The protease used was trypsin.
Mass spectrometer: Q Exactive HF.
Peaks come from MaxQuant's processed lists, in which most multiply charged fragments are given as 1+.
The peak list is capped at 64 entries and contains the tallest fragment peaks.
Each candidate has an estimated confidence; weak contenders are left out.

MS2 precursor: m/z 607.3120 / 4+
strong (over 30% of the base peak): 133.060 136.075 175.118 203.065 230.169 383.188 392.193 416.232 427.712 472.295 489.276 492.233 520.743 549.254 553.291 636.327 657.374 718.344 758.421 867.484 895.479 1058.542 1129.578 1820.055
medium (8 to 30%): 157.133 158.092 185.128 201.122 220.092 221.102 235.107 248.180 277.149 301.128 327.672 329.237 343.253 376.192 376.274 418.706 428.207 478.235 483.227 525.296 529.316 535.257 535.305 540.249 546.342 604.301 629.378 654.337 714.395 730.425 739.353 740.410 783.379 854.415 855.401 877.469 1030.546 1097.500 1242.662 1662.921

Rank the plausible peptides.
[+229.1629]-LEGQTHYALVTEHNDLGSGR, 99%

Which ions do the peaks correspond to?
y1 at 175.118 | y4 at 376.192 | y5 at 489.276 | y6 at 604.301 | y7 at 718.344 | y8 at 855.401 | y8++ at 428.207 | b1 at 343.253 | b2 at 472.295 | b3 at 529.316 | b4 at 657.374 | b5 at 758.421 | b6 at 895.479 | b7 at 1058.542 | b8 at 1129.578 | b9 at 1242.662 | y1-NH3 at 158.092 | b5-H2O at 740.410 | b6-H2O at 877.469 | a4 at 629.378 | a5 at 730.425 | a6 at 867.484 | a7 at 1030.546 | immonium Y at 136.075 | tag ion at 230.169